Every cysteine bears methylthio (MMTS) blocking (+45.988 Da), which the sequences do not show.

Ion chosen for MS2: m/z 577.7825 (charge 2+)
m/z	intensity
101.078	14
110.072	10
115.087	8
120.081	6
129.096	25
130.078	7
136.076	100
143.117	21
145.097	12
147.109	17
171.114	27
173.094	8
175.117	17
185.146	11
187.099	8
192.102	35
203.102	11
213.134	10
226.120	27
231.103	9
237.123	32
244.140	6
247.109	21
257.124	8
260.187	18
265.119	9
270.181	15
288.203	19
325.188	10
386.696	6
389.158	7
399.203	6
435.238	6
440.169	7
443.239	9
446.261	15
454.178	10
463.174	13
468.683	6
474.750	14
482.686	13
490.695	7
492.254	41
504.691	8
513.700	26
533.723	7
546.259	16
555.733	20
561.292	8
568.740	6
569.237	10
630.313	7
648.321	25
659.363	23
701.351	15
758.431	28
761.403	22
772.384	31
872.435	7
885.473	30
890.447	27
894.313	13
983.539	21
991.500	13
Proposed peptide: YTELSDGELK
ID confidence: 99%
Other contenders: none
Mods: none
Precursor error: +0.1 ppm
Intensity explained: 27%
Backbone bonds with an ion: 6 of 9
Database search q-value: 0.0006
Protein: Protein disulfide-isomerase TMX3 (TMX3, A0A8V0X9Y3)
Location: 459-468
Order not fixed by the main ion series: G7-K10
Matched peaks:
- y4+, 446.261
- y5+, 561.292
- y6+, 648.321
- y7+, 761.403
- y8+, 890.447
- y9+, 991.500
- b2+, 265.119
- y6-H2O+, 630.313
- y8-H2O+, 872.435
- b2-H2O+, 247.109
- a2+, 237.123
- immonium Y, 136.076
Apparently also in the isolation window: AVVLAANHFGR/2 at m/z 577.82, with b2+ 171.114, b3+ 270.181, y6+ 701.351, y7+ 772.384, y8+ 885.473

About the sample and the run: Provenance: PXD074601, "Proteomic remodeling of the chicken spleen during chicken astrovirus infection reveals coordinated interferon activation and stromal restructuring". In terms of species, the sample is from Gallus gallus. Conditions of this sample: strain: specific-pathogen-free White Leghorn; material: spleen; time: 4 days post-infection. Digestion was done with trypsin. Mass spectrometer used: Q Exactive.